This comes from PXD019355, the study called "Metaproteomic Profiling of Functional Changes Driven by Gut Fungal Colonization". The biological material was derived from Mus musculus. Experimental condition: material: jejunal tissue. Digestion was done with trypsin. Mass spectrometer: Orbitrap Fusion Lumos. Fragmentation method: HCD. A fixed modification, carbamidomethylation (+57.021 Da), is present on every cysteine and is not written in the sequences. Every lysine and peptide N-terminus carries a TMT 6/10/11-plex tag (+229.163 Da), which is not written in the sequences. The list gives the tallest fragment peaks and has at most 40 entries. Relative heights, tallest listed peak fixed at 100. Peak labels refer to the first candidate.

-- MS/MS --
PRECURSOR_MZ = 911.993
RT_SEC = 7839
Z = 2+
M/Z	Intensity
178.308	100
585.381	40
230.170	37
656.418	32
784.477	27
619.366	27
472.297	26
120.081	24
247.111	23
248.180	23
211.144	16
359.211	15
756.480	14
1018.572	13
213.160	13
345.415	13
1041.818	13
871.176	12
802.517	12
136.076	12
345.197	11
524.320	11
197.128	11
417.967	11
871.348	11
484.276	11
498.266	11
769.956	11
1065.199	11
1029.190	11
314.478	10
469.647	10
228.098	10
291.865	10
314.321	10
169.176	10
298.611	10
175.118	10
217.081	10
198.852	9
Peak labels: y2 +PM (247.111) | b1 +E (359.211) | b2 +L (472.297) | b3 +L (585.381) | b4 +A (656.418) | b5 +Q (784.477) | b7 +FS (1018.572) | a5 (756.480) | F immonium (120.081) | intact tag (230.170)
Proposed peptide: ELLAQFSSGSLTLPM
Confidence: 0.99
Chemical formula: C79[13C]4H136N17[15N]O25S
Calculated monoisotopic mass: 1821.9749 Da
Intensity explained: 36%
From protein: Epiplakin (Eppk1, Q8R0W0)
Organism: Mus musculus
Observed mass: 1821.971 Da
Order not shown by the fragments: F6-S7, S8-L13, P14-M15